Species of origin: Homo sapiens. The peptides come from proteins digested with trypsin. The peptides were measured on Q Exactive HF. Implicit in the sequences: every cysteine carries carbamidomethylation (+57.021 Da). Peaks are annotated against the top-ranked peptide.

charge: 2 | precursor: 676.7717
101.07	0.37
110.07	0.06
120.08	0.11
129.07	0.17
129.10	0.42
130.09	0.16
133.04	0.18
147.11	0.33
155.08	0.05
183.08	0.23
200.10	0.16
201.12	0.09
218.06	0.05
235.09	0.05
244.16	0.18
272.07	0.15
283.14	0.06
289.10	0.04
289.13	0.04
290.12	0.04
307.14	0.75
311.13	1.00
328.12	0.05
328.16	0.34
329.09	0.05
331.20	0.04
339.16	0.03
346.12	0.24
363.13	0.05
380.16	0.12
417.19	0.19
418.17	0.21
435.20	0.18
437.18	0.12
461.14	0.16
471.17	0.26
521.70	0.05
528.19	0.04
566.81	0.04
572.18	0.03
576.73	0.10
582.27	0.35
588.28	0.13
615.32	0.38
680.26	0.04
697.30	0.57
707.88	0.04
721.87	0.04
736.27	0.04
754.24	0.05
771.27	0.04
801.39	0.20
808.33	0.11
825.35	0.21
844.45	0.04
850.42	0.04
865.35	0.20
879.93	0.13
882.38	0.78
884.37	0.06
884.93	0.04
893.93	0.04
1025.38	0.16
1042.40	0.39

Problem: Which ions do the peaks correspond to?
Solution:
147.11: y1+ +K
307.14: y2+ +C
435.20: y3+ +Q
582.27: y4+ +F
697.30: y5+ +D
825.35: y6+ +Q
882.38: y7+ +G
1042.40: y8+ +C
521.70: y8++
183.08: b2+ +(pyro)-QA
311.13: b3+ +Q
471.17: b4+ +C
528.19: b5+ +G
771.27: b7+ +QD
129.10: y1-H2O+
130.09: y1-NH3+
289.13: y2-H2O+
290.12: y2-NH3+
417.19: y3-H2O+
418.17: y3-NH3+
808.33: y6-NH3+
865.35: y7-NH3+
1025.38: y8-NH3+
576.73: y9-H2O++
754.24: b7-NH3+
155.08: a2+
283.14: a3+
200.10: AQ internal
218.06: CG internal
289.10: QC internal
346.12: QCG internal
461.14: CGQD internal
101.07: immonium Q
120.08: immonium F
133.04: immonium C(cam)

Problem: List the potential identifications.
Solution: (pyro)-QAQCGQDFQCK 0.99

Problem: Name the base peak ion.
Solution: mz=311.13; ion=b3+; description=the first 3 residues (QAQ), charge 1+

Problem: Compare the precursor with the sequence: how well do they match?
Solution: Calculated m/z: 676.7715; error: +0.2 ppm.

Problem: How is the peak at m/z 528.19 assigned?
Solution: m/z 528.19: b5+, the first 5 residues (QAQCG), charge 1+.